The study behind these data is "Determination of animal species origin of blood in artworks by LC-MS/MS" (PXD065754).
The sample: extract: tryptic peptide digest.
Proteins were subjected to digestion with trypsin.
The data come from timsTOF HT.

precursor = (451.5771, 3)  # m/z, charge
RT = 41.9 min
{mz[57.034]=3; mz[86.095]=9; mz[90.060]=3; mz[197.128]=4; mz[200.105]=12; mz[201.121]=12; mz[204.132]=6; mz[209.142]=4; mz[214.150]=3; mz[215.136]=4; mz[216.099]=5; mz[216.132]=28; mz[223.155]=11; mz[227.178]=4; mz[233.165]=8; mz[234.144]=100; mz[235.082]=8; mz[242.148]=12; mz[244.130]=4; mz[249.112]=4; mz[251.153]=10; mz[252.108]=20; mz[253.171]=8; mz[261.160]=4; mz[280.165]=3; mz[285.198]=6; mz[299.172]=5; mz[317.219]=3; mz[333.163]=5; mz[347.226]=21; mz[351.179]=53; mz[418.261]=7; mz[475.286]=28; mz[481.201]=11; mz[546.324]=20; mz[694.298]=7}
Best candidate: VNHIDDIAGALSK
ID confidence: 99%
PTMs: none; Monoisotopic mass: 1351.7096 Da; Share of listed intensity explained: 72%; Bond coverage: 6 of 12; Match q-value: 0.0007; Observed mass: 1351.709 Da; Stretches of unproven order: V1-H3, I4-I7, S12-K13
Assignments:
{mz[57.034]=3 unknown; mz[86.095]=9 Imm-L/I; mz[90.060]=3 unknown; mz[197.128]=4 unknown; mz[200.105]=12 unknown; mz[201.121]=12 y4-NH3++; mz[204.132]=6 unknown; mz[209.142]=4 unknown; mz[214.150]=3 unknown; mz[215.136]=4 unknown; mz[216.099]=5 unknown; mz[216.132]=28 y2-H2O+; mz[223.155]=11 unknown; mz[227.178]=4 unknown; mz[233.165]=8 unknown; mz[234.144]=100 y2+; mz[235.082]=8 unknown; mz[242.148]=12 internal-IAG; mz[244.130]=4 unknown; mz[249.112]=4 unknown; mz[251.153]=10 unknown; mz[252.108]=20 internal-NH; mz[253.171]=8 unknown; mz[261.160]=4 unknown; mz[280.165]=3 unknown; mz[285.198]=6 unknown; mz[299.172]=5 unknown; mz[317.219]=3 unknown; mz[333.163]=5 b3-H2O+; mz[347.226]=21 y3+; mz[351.179]=53 b3+; mz[418.261]=7 y4+; mz[475.286]=28 y5+; mz[481.201]=11 internal-HIDD; mz[546.324]=20 y6+; mz[694.298]=7 unknown}